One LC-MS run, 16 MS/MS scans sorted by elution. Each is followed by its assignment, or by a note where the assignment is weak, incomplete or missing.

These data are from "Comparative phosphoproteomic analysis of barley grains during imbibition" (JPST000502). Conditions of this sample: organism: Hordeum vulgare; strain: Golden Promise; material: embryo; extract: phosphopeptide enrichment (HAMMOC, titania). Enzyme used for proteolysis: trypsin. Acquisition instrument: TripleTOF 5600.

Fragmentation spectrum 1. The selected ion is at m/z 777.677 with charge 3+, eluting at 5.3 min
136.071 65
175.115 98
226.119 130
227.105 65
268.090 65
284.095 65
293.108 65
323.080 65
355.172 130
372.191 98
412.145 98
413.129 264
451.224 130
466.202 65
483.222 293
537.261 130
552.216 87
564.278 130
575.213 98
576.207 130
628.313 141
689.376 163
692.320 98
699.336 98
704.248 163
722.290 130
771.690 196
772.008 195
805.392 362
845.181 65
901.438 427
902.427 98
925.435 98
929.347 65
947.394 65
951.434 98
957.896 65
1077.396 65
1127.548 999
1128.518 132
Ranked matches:
* QDGEYEPQEQPEPDTHYIR (0.90)
Modified residues: none
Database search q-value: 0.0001
Stretches of unproven order: Q1-E4, Y5-E6, P7-E9, P11-E12, P13-D14, T15-R19
Labelled peaks: 689.376 y5+ | 901.438 y7+ | 451.224 y7++ | 1127.548 y9+ | 564.278 y9++ | 628.313 y10++ | 805.392 y13++ | 951.434 y15++ | 412.145 b4-H2O+ | 413.129 b4-NH3+ | 575.213 b5-H2O+ | 704.248 b6-H2O+ | 929.347 b8-H2O+ | 772.008 precursor-NH3+++ | 226.119 int. PQ | 227.105 int. EP | 483.222 int. PQEQ

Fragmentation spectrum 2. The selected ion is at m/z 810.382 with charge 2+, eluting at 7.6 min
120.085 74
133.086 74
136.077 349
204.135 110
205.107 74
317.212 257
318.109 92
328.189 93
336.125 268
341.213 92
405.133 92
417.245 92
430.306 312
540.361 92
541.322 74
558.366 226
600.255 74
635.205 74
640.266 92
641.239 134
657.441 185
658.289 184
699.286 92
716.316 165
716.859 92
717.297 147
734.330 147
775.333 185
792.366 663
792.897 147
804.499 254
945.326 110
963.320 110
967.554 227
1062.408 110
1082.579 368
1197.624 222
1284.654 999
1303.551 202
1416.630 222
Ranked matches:
* DGYSDDYFVQILGK (0.99)
Modified residues: none
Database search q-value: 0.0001
Stretches of unproven order: D1-Y3, G13-K14
Labelled peaks: 204.135 y2+ | 430.306 y4+ | 558.366 y5+ | 657.441 y6+ | 804.499 y7+ | 967.554 y8+ | 1082.579 y9+ | 1197.624 y10+ | 1284.654 y11+ | 336.125 b3+ | 963.320 b8+ | 1062.408 b9+ | 1303.551 b11+ | 1416.630 b12+ | 318.109 b3-H2O+ | 405.133 b4-H2O+ | 635.205 b6-H2O+ | 945.326 b8-H2O+ | 136.077 Imm-Y

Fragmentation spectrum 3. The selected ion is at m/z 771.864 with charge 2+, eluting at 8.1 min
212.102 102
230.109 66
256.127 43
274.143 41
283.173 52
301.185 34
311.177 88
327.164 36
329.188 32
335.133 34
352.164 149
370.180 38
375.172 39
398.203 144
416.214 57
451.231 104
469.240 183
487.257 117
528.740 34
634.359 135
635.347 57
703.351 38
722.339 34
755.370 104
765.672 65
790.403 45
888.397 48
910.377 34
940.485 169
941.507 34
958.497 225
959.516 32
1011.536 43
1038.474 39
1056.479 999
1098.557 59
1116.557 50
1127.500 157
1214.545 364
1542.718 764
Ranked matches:
* AASVSAPASS(ph)PYNLK (0.70)
* AASVSAPAS(ph)SPYNLK (0.20)
Labelled peaks for the first candidate: 634.359 y5+ | 888.397 y7+ | 1056.479 y9+ | 528.740 y9++ | 1127.500 y10+ | 1214.545 y11+ | 329.188 b4+ | 416.214 b5+ | 487.257 b6+ | 790.403 y7-H3PO4+ | 958.497 y9-H3PO4+ | 1038.474 y9-H2O+ | 1116.557 y11-H3PO4+ | 212.102 b3-H2O+ | 311.177 b4-H2O+ | 398.203 b5-H2O+ | 469.240 b6-H2O+ | 1542.718 precursor+ | 274.143 int. SVS | 327.164 int. SAPA

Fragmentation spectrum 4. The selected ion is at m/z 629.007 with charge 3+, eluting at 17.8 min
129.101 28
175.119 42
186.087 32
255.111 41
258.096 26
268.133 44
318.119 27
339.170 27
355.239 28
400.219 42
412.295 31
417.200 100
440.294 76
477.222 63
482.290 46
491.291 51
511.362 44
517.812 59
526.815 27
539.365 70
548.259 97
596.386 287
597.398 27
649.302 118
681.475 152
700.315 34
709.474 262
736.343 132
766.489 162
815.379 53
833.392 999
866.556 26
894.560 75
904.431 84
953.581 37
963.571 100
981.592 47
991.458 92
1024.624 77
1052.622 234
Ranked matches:
* RVALVGLGQSAPSTAAAC(cam)R (0.99)
Modified residues: carbamidomethylation on C18
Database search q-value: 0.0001
Stretches of unproven order: R1-L4, A16-C18
Labelled peaks: 175.119 y1+ | 477.222 y4+ | 548.259 y5+ | 649.302 y6+ | 736.343 y7+ | 833.392 y8+ | 417.200 y8++ | 904.431 y9+ | 991.458 y10+ | 440.294 b4+ | 539.365 b5+ | 596.386 b6+ | 709.474 b7+ | 355.239 b7++ | 766.489 b8+ | 894.560 b9+ | 981.592 b10+ | 491.291 b10++ | 1052.622 b11+ | 526.815 b11++ | 318.119 y2-NH3+ | 815.379 y8-H2O+ | 963.571 b10-H2O+ | 482.290 b10-H2O++ | 517.812 b11-H2O++ | 681.475 a7+ | 866.556 a9+ | 1024.624 a11+ | 186.087 int. GQ

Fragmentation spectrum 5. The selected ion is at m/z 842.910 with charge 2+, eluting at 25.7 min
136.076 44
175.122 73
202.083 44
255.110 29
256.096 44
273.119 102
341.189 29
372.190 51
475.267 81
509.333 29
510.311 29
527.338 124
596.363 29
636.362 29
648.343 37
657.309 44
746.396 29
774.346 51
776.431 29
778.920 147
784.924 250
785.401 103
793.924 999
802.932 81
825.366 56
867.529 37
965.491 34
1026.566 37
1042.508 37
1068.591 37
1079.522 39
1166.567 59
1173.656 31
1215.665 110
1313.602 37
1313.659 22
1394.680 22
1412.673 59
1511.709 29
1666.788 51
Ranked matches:
* NSAVFSNALSS(ph)PVRR (0.95)
Modified residues: phosphorylation on S11
Stretches of unproven order: N1-S2, A8-S11, P12-R14
Labelled peaks: 175.122 y1+ | 527.338 y4+ | 965.491 y8+ | 1079.522 y9+ | 1166.567 y10+ | 1313.659 y11+ | 657.309 y11++ | 202.083 b2+ | 273.119 b3+ | 372.190 b4+ | 509.333 y4-H2O+ | 510.311 y4-NH3+ | 596.363 y5-H3PO4+ | 867.529 y8-H3PO4+ | 1068.591 y10-H3PO4+ | 1215.665 y11-H3PO4+ | 1394.680 y12-H2O+ | 255.110 b3-H2O+ | 256.096 b3-NH3+ | 774.346 b8-NH3+ | 793.924 precursor-H3PO4++

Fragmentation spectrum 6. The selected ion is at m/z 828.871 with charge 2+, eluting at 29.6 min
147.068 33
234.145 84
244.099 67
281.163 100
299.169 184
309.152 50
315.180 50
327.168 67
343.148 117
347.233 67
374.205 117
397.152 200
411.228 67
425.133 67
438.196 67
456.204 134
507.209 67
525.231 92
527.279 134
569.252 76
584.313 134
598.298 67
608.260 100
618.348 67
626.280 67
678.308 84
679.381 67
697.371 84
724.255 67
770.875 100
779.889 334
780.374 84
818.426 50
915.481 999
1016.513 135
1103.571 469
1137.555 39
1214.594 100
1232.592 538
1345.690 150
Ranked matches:
* S(ph)SGIESTPAEAEALSK (0.70)
* SS(ph)GIESTPAEAEALSK (0.30)
Labelled peaks for the first candidate: 234.145 y2+ | 347.233 y3+ | 618.348 y6+ | 818.426 y8+ | 915.481 y9+ | 1016.513 y10+ | 1103.571 y11+ | 1232.592 y12+ | 1345.690 y13+ | 1214.594 y12-H2O+ | 327.168 b4-H3PO4+ | 456.204 b5-H3PO4+ | 724.255 b7-H2O+ | 779.889 precursor-H3PO4++

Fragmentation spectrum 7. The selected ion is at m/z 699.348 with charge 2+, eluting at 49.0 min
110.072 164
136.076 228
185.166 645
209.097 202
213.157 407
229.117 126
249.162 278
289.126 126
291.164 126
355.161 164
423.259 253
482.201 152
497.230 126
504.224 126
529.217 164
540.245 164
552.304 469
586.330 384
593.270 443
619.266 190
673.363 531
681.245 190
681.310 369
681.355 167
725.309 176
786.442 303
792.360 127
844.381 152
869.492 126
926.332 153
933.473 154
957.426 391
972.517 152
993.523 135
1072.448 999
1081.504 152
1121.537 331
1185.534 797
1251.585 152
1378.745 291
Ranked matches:
* VLLDM(ox)EEEYIK (0.99)
Modified residues: oxidation on M5
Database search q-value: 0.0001
Stretches of unproven order: V1-L2, M5-E6, Y9-I10
Labelled peaks: 423.259 y3+ | 552.304 y4+ | 681.355 y5+ | 957.426 y7+ | 1072.448 y8+ | 1185.534 y9+ | 593.270 y9++ | 213.157 b2+ | 1251.585 b10+ | 185.166 a2+ | 229.117 int. LD | 136.076 Imm-Y
Probable co-eluting peptide: LYGMM(ox)LSPNVTR [z=2] - 586.330 y5+ | 673.363 y6+ | 786.442 y7+ | 1121.537 y10+

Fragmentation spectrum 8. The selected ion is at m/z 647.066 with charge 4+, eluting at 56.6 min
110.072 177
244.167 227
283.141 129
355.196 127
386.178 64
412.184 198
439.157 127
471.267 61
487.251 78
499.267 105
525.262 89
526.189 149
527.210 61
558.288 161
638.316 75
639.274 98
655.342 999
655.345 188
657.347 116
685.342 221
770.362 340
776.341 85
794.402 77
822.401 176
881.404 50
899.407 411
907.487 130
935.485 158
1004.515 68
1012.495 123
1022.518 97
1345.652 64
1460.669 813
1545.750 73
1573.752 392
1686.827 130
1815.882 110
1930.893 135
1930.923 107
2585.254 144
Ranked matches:
* DRNLWHLSHEGDILEDPANEPK (0.90)
* DRNLWHLSHEGDLLEDPANEPK (0.10)
Modified residues: none
Stretches of unproven order: D1-N3, H9-G11, N19-E20, P21-K22
Labelled peaks for the first candidate: 244.167 y2+ | 487.251 y4+ | 558.288 y5+ | 655.342 y6+ | 770.362 y7+ | 899.407 y8+ | 1012.495 y9+ | 386.178 b3+ | 499.267 b4+ | 685.342 b5+ | 822.401 b6+ | 935.485 b7+ | 1022.518 b8+ | 1345.652 b11+ | 1460.669 b12+ | 1573.752 b13+ | 1686.827 b14+ | 1815.882 b15+ | 1930.893 b16+ | 355.196 y3-H2O+ | 638.316 y6-NH3+ | 881.404 y8-H2O+ | 1004.515 b8-H2O+ | 471.267 a4+ | 657.347 a5+ | 794.402 a6+ | 907.487 a7+ | 1545.750 a13+ | 2585.254 precursor+ | 283.141 int. PAN | 412.184 int. PANE | 439.157 int. HEGD | 110.072 Imm-H

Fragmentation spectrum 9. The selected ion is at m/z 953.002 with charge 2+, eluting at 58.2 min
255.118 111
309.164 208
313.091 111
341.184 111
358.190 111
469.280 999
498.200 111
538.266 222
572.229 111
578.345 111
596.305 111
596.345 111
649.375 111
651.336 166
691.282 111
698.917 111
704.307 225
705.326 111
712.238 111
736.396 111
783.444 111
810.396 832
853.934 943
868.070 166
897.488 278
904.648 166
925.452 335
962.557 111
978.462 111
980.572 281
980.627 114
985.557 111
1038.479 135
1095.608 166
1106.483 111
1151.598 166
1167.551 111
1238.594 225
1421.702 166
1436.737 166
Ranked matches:
* VVPAGTAASLLDPEDPPQK (0.90)
Modified residues: none
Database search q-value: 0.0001
Stretches of unproven order: P3-A7, A8-S9, P13-D15, P16-K19
Labelled peaks: 469.280 y4+ | 810.396 y7+ | 1151.598 y10+ | 853.934 y17++ | 596.345 b7+ | 980.572 b11+ | 1095.608 b12+ | 1436.737 b15+ | 649.375 b8-H2O+ | 736.396 b9-H2O+ | 962.557 b11-H2O+

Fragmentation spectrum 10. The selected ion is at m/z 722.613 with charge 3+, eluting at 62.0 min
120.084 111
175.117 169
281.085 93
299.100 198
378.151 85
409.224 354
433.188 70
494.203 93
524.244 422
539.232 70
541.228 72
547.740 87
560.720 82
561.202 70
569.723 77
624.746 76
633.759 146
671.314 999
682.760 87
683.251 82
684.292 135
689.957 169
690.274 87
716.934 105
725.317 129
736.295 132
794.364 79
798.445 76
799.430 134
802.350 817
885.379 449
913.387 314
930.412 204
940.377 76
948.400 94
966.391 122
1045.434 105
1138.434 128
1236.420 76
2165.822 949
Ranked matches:
* GDGS(ph)PSRDGPDDQMFDSFR (0.99)
Modified residues: phosphorylation on S4
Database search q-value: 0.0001
Stretches of unproven order: G1-S4, P5-D11, S17-F18
Labelled peaks: 175.117 y1+ | 409.224 y3+ | 524.244 y4+ | 671.314 y5+ | 802.350 y6+ | 930.412 y7+ | 1045.434 y8+ | 885.379 y15++ | 561.202 b11++ | 1236.420 b12+ | 913.387 y7-NH3+ | 948.400 y17-H3PO4++ | 299.100 b4-H3PO4+ | 1138.434 b12-H3PO4+ | 569.723 b12-H3PO4++ | 633.759 b13-H3PO4++ | 689.957 precursor-H3PO4+++ | 716.934 precursor-NH3+++ | 2165.822 precursor+

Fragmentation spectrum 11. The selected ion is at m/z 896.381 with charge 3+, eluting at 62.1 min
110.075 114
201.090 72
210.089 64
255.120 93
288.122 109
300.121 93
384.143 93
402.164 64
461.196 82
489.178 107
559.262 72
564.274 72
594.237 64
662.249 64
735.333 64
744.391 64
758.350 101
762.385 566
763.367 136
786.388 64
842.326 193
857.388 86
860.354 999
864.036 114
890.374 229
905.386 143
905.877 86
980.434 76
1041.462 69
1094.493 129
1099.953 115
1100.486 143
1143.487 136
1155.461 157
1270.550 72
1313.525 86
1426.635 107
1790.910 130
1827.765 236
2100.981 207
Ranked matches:
* GGSAESPDSVHNNFEDALPTSGS(ph)FGK (0.30)
* GGSAESPDSVHNNFEDALPTS(ph)GSFGK (0.25)
* something else (0.45)
Labelled peaks for the first candidate: 662.249 y6+ | 860.354 y8+ | 1099.953 y20++ | 1143.487 y21++ | 402.164 b5+ | 1827.765 b18+ | 564.274 y6-H3PO4+ | 762.385 y8-H3PO4+ | 1270.550 y12-H2O+ | 2100.981 y20-H3PO4+ | 1094.493 y21-H3PO4++ | 905.386 b18-H2O++ | 905.877 b18-NH3++ | 890.374 precursor-H2O+++

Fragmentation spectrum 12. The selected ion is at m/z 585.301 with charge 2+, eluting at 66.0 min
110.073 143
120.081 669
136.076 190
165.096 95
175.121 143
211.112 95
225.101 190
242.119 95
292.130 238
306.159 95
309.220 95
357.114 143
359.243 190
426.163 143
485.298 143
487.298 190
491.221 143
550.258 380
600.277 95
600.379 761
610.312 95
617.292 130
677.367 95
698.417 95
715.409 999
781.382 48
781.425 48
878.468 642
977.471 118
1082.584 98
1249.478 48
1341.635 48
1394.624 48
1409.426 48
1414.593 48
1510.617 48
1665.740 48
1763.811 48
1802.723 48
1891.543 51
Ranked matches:
* SGFYDLQLAR (0.99)
Modified residues: none
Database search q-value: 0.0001
Stretches of unproven order: G2-F3, L8-A9
Labelled peaks: 175.121 y1+ | 359.243 y3+ | 487.298 y4+ | 600.379 y5+ | 715.409 y6+ | 878.468 y7+ | 1082.584 y9+ | 292.130 b3+ | 977.471 b9-H2O+ | 426.163 int. FYD | 120.081 Imm-F | 136.076 Imm-Y

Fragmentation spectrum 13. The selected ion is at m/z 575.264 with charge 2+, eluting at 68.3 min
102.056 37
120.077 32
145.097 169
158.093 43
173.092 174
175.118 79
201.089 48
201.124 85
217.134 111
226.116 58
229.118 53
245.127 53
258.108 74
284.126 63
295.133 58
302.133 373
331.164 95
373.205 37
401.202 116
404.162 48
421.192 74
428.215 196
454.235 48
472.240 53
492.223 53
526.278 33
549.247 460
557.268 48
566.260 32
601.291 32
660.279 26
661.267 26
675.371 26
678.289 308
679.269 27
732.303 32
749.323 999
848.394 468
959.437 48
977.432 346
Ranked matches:
* TAEVAEGAMDR (0.99)
Modified residues: none
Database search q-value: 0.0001
Stretches of unproven order: T1-A2, M9-D10
Labelled peaks: 175.118 y1+ | 421.192 y3+ | 492.223 y4+ | 549.247 y5+ | 678.289 y6+ | 749.323 y7+ | 848.394 y8+ | 977.432 y9+ | 173.092 b2+ | 302.133 b3+ | 401.202 b4+ | 472.240 b5+ | 601.291 b6+ | 158.093 y1-NH3+ | 404.162 y3-NH3+ | 660.279 y6-H2O+ | 661.267 y6-NH3+ | 732.303 y7-NH3+ | 959.437 y9-H2O+ | 284.126 b3-H2O+ | 454.235 b5-H2O+ | 145.097 a2+ | 373.205 a4+ | 566.260 precursor-H2O++ | 201.089 int. AE | 201.124 int. EV-CO | 229.118 int. EV | 258.108 int. AEG | 102.056 Imm-E

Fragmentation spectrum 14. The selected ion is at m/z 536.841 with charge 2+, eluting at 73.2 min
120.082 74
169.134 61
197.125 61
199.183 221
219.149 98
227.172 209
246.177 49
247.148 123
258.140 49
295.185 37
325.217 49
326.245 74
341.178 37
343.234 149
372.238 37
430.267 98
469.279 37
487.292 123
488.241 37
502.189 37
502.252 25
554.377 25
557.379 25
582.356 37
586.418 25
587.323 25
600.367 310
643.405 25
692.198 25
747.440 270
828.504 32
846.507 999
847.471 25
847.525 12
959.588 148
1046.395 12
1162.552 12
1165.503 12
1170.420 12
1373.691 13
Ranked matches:
* IIVFIGSPVK (0.99)
Modified residues: none
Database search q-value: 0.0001
Stretches of unproven order: V9-K10
Labelled peaks: 246.177 y2+ | 343.234 y3+ | 430.267 y4+ | 487.292 y5+ | 600.367 y6+ | 747.440 y7+ | 846.507 y8+ | 959.588 y9+ | 227.172 b2+ | 326.245 b3+ | 643.405 b6+ | 469.279 y5-H2O+ | 582.356 y6-H2O+ | 828.504 y8-H2O+ | 199.183 a2+ | 120.082 Imm-F

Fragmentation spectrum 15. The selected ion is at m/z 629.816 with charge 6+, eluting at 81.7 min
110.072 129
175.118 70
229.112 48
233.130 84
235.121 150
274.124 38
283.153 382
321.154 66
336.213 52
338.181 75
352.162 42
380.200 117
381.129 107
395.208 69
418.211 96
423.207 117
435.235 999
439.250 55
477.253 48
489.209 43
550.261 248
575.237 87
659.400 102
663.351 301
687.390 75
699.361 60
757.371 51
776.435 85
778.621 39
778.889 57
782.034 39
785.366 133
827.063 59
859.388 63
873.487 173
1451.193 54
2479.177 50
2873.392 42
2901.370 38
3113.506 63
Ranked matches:
* RGS(ph)PPPIPHENHMLPHLHVDHPPPMPLLDPYR (0.90)
Modified residues: phosphorylation on S3
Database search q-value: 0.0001
Stretches of unproven order: R1-S3, P6-I7, P8-H21, P22-M25
Labelled peaks: 175.118 y1+ | 338.181 y2+ | 435.235 y3+ | 550.261 y4+ | 663.351 y5+ | 776.435 y6+ | 873.487 y7+ | 381.129 b3+ | 575.237 b5+ | 785.366 b7+ | 2479.177 b21+ | 827.063 b21+++ | 2901.370 b25+ | 1451.193 b25++ | 321.154 y2-NH3+ | 418.211 y3-NH3+ | 283.153 b3-H3PO4+ | 380.200 b4-H3PO4+ | 477.253 b5-H3PO4+ | 687.390 b7-H3PO4+ | 2873.392 a25+ | 235.121 int. PH | 352.162 int. HVD | 423.207 int. PPPM | 699.361 int. PHLHVD | 110.072 Imm-H

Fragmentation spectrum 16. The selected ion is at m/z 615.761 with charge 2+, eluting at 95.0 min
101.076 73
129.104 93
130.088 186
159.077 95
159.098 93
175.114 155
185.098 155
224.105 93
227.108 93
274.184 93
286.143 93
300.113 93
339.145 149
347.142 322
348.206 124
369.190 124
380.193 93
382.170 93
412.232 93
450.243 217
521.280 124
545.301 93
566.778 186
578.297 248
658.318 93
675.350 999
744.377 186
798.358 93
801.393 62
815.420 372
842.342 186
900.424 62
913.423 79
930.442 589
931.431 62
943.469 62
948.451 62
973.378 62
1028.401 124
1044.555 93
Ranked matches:
* TTDAS(ph)PGAFQR (0.99)
Modified residues: phosphorylation on S5
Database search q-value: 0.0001
Stretches of unproven order: D3-A4, F9-Q10
Labelled peaks: 175.114 y1+ | 450.243 y3+ | 521.280 y4+ | 578.297 y5+ | 675.350 y6+ | 842.342 y7+ | 1028.401 y9+ | 286.143 y2-NH3+ | 658.318 y6-NH3+ | 744.377 y7-H3PO4+ | 815.420 y8-H3PO4+ | 930.442 y9-H3PO4+ | 300.113 b3-H2O+ | 566.778 precursor-H3PO4++